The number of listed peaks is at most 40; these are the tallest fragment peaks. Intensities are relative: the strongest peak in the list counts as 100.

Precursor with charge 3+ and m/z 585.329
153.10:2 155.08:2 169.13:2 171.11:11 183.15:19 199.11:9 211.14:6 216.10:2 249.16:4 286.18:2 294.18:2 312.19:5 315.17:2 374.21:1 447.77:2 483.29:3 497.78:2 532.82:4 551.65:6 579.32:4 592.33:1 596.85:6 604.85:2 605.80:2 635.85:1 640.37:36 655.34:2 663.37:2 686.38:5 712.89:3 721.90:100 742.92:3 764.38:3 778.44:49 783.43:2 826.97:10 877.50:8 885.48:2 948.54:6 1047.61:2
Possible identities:
1) TPIYSQVAPRAQRPVA (confidence 0.99)
Mods: none | Molecular formula: C78H128N24O22 | Theoretical neutral mass: 1752.9635 Da | Share of listed intensity explained: 88% | Bonds covered: 10 of 15 | Protein: Tyrosine-protein phosphatase non-receptor type 18 (Ptpn18, Q61152) | Protein positions: 378-393 | Residues the ladder does not order: P9-R13, V15-A16
Peak labels: a2+ at 171.11, internal PI-CO at 183.15, b2+ at 199.11, internal PI at 211.14, internal SQ at 216.10, y3+ at 286.18, b3-H2O+ at 294.18, b3+ at 312.19, internal SQV at 315.17, internal PIY at 374.21, y8++ at 447.77, y9++ at 483.29, y10++ at 532.82, y15+++ at 551.65, y11++ at 596.85, y12++ at 640.37, y13-H2O++ at 712.89, y13++ at 721.90, y14++ at 778.44, b14++ at 783.43, y15++ at 826.97, y8-NH3+ at 877.50, y9-NH3+ at 948.54, y10-NH3+ at 1047.61

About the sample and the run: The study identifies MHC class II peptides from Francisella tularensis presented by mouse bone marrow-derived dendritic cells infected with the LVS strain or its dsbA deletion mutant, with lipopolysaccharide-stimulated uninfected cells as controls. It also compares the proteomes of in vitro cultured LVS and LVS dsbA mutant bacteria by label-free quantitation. Measurement was carried out with no protease digestion. Data acquired on Q Exactive.